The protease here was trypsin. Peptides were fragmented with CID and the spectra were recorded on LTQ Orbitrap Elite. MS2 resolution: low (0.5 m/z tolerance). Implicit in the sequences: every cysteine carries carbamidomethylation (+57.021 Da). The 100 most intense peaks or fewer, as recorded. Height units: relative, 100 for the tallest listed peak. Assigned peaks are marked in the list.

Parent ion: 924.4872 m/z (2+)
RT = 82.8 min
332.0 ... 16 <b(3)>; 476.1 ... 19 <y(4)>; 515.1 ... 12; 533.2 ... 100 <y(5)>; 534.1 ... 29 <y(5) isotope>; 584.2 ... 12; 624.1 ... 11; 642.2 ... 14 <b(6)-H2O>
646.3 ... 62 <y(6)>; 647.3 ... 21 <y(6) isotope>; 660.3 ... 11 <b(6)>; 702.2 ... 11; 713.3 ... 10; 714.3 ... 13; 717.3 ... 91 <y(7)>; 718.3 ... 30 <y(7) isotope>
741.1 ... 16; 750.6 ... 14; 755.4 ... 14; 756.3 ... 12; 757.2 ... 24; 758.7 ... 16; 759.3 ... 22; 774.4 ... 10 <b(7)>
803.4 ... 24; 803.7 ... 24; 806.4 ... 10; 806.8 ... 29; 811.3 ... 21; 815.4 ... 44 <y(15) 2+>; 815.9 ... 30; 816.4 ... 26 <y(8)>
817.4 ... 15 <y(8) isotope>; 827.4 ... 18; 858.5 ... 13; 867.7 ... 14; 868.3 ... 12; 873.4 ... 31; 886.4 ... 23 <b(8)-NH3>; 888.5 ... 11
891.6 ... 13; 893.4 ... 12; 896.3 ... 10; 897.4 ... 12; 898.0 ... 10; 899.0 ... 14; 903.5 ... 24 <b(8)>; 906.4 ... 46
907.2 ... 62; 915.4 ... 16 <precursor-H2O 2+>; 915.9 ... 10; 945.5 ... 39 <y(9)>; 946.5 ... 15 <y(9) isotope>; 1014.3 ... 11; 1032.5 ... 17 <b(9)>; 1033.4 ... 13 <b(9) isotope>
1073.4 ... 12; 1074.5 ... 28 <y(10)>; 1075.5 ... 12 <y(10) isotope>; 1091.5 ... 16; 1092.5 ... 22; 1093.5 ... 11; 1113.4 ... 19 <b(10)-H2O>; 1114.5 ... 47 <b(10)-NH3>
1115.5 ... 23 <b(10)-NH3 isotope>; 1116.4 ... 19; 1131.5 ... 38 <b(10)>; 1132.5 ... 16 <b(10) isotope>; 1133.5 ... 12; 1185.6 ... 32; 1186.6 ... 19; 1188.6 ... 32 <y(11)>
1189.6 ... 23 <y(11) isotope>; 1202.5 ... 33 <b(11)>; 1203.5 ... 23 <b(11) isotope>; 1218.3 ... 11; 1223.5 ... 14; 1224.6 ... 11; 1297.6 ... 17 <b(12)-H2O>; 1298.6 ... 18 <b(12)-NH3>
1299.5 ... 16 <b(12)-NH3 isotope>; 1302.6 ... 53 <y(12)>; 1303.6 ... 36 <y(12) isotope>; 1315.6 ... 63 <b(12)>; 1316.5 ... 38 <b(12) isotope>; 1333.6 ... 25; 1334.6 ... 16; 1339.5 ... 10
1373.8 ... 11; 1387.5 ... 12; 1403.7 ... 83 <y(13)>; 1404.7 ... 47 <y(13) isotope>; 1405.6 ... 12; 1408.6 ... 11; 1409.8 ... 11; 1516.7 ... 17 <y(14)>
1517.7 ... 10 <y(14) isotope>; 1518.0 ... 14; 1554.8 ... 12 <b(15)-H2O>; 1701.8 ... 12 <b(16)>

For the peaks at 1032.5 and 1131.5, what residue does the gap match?
The observed gap, 99.0, agrees with the residue mass of valine (V), 99.1.

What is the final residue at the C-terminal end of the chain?
Lysine (K)

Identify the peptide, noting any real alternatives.
AFLLTNNEEVAIGSIEK, 0.99

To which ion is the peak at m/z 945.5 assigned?
m/z 945.5 = y(9); the last 9 residues (EVAIGSIEK), charge 1+.

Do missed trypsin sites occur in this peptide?
Zero missed sites.

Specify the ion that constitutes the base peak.
What appears at m/z 533.2 is y(5), namely the last 5 residues (GSIEK), charge 1+.

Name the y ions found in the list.
y4, y5, y6, y7, y8, y9, y10, y11, y12, y13, y14 and y15.